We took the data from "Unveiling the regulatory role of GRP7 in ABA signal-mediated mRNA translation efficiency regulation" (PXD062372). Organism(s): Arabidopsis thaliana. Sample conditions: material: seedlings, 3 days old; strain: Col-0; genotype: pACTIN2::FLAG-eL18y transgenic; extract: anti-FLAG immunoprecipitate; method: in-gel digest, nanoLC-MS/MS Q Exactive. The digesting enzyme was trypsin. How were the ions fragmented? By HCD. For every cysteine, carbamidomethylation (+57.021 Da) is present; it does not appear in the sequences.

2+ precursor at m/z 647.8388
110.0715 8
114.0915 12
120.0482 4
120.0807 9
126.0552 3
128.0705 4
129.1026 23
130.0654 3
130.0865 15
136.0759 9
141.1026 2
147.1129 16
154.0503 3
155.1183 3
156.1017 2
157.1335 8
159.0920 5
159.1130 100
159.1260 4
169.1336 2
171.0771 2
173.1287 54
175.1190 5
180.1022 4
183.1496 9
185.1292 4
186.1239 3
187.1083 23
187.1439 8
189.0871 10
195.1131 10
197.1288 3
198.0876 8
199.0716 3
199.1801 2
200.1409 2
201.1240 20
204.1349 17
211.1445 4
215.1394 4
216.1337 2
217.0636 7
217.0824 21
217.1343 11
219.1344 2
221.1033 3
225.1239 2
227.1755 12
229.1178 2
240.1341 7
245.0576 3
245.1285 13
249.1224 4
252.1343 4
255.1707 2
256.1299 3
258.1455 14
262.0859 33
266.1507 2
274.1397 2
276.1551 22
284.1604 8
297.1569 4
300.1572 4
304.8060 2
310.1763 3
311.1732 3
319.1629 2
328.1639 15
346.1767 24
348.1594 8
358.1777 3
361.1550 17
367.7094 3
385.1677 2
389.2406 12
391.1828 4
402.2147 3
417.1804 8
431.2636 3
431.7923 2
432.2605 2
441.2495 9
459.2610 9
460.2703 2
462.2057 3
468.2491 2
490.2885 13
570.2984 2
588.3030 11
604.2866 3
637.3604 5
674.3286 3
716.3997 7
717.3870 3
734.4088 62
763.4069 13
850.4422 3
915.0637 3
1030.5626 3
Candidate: SLM(ox)NVPFTLEK
Confidence: 0.99
Other contenders: none
Chemical formula: C58H95N13O18S; Calculated mass: 1293.6639 Da; Precursor mass error: -0.6 ppm; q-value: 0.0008; Order taken from the database: S1-L2
Peaks accounted for:
| m/z | ion |
|---|---|
| 147.1129 | y1 |
| 276.1551 | y2 |
| 389.2406 | y3 |
| 490.2885 | y4 |
| 637.3604 | y5 |
| 734.4088 | y6 |
| 367.7094 | y6++ |
| 201.1240 | b2 |
| 348.1594 | b3 |
| 462.2057 | b4 |
| 129.1026 | y1-H2O |
| 130.0865 | y1-NH3 |
| 258.1455 | y2-H2O |
| 310.1763 | y5-H2O++ |
| 716.3997 | y6-H2O |
| 717.3870 | y6-NH3 |
| 1030.5626 | y9-CH4SO |
| 284.1604 | b3-CH4SO |
| 173.1287 | a2 |
| 311.1732 | int NVP |
| 328.1639 | int PFT-H2O |
| 346.1767 | int PFT |
| 361.1550 | int M(ox)NV |
| 459.2610 | int PFTL |
| 588.3030 | int PFTLE |
| 120.0807 | imm(F) |